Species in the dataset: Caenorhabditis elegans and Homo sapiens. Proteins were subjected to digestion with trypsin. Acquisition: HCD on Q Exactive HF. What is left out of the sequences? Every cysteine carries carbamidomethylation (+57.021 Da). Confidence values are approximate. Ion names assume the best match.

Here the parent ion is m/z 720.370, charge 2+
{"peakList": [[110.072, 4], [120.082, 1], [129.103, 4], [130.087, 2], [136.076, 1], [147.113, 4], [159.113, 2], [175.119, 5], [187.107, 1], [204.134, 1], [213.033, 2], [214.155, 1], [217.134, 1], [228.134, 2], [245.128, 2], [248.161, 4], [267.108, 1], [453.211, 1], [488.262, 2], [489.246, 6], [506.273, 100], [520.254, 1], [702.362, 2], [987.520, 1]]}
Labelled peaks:
147.113,y1
248.161,y2
129.103,y1-H2O
110.072,Imm-H
130.087,y1-NH3
159.113,a2
120.082,Imm-F
453.211,b4
187.107,b2
987.520,y8
Shortlist: {"SVEHVFQHLDTK": "probable, 90%"}
PTMs: none | Chemical formula: C64H98N18O20 | Monoisotopic mass: 1438.7205 Da | Observed mass: 1438.725 Da